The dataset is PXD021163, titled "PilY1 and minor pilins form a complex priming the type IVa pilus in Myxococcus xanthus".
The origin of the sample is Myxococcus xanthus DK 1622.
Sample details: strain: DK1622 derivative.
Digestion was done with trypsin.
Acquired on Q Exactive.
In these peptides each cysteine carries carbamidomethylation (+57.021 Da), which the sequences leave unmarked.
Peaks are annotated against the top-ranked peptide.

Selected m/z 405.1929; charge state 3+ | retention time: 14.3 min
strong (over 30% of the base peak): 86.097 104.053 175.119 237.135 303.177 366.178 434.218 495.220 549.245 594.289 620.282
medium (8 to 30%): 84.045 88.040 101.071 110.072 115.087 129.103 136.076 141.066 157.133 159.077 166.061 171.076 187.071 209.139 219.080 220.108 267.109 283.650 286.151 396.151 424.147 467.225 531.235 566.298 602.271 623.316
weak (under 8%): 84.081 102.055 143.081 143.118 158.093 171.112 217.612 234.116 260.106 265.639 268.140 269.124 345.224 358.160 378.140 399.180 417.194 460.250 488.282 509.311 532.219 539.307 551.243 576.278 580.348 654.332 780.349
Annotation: y_1 +R 175.119 | y_2 +Q 303.177 | y_3 +M 434.218 | y_3++ 217.612 | y_4 +D 549.245 | y_5 +A 620.282 | b_2 +VH 237.135 | b_3 +E 366.178 | b_4 +E 495.220 | b_5 +V 594.289 | b_7 +AD 780.349 | y_1-NH3 158.093 | y_2-NH3 286.151 | y_3-NH3 417.194 | y_4-H2O 531.235 | y_4-NH3 532.219 | y_5-H2O 602.271 | b_5-H2O 576.278 | a_2 209.139 | a_4 467.225 | internal VA-CO 143.118 | internal AD-CO 159.077 | internal VA 171.112 | internal AD 187.071 | internal MQ 260.106 | internal HE 267.109 | internal EEV 358.160 | internal HEE-H2O 378.140 | internal HEE 396.151 | E-H2O immonium 84.045 | D immonium 88.040 | Q immonium 101.071 | E immonium 102.055 | M immonium 104.053 | H immonium 110.072
Proposed sequence: VHEEVADMQR (0.99)
Calculated monoisotopic mass: 1212.5557 Da
Mass error: +0.9 ppm
Intensity explained: 75%
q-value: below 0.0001
Protein: Peptidyl-dipeptidase Dcp (dcp, Q1DA16)
Protein positions: 356-365
Residues whose order the peaks leave open: V1-H2